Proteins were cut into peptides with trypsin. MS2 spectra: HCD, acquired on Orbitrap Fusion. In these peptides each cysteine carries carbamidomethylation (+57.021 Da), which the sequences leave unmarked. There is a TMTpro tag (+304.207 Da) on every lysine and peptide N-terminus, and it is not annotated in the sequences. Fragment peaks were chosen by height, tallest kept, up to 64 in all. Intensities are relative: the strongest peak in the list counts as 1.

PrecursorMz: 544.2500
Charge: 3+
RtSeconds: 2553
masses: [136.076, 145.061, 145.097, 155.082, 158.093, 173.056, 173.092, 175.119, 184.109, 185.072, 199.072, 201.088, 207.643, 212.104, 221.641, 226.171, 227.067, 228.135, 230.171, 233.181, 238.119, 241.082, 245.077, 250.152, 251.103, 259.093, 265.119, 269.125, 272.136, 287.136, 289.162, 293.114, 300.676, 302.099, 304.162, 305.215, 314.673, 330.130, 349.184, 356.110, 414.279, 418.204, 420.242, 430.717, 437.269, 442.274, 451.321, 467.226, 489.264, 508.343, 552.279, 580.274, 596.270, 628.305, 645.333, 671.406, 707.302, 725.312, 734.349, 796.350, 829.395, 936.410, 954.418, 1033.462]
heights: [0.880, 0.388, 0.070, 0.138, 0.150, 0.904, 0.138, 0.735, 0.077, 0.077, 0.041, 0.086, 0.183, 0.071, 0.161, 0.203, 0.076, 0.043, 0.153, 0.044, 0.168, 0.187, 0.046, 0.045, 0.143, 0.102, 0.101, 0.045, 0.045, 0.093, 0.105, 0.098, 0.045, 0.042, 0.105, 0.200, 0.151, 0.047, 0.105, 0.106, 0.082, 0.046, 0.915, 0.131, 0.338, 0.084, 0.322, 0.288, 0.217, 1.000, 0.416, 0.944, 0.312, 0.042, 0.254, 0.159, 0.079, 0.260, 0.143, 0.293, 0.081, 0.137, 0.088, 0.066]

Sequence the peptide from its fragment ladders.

Precursor m/z = 544.2500, charge = 3+, neutral mass = 1629.728 Da.

With water plus a proton (19.018) as the starting point, the y ladder from the C-terminus reads:
y1 175.119: +156.101 = R
y2 304.162: +129.043 = E
y3 467.226: +163.064 = Y
y4 596.270: +129.044 = E
y5 725.312: +129.042 = E
y6 796.350: +71.038 = A
y8 954.418: +158.068 = a gap consistent with A + S, or G + T
Last y ion to MH+: 676.32 = an unresolved gap

We read the b series from the N-terminus, starting from a proton (1.007):
b1 420.242: +419.235 = D with the terminal +304.21
b2 580.274: +160.032 = C(+57.02)
b4 734.349: +154.075 = a gap consistent with G + P

Given the precursor mass, the b ion at 580.274 and the y ion at 954.418 break bonds that are 97.05 apart: P
Given the precursor mass, the b ion at 734.349 and the y ion at 954.418 break bonds that are 57.02 apart: G
Given the precursor mass, the b ion at 734.349 and the y ion at 796.350 break bonds that are 101.04 apart: T

The spectrum is assigned to DCPGTAEEYER, calculated mass 1629.727 Da.

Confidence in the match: 0.99
Interpreted peaks: 580.274 is b2 | 420.242 is b1 | 136.076 is imm(Y) | 175.119 is y1 | 552.279 is a2 | 596.270 is y4 | 796.350 is y6 | 467.226 is y3 | 725.312 is y5 | 305.215 is tag ion | 241.082 is internal-EE-H2O | 158.093 is y1-NH3 | 734.349 is b4 | 155.082 is internal-PG | 173.092 is internal-TA | 936.410 is y8-H2O | 304.162 is y2 | 259.093 is internal-EE | 265.119 is internal-EY-CO | 293.114 is internal-EY | 287.136 is y2-NH3 | 954.418 is y8 | 201.088 is internal-AE | 707.302 is y5-H2O | 145.097 is internal-TA-CO | 1033.462 is y9-H2O | 330.130 is internal-AEE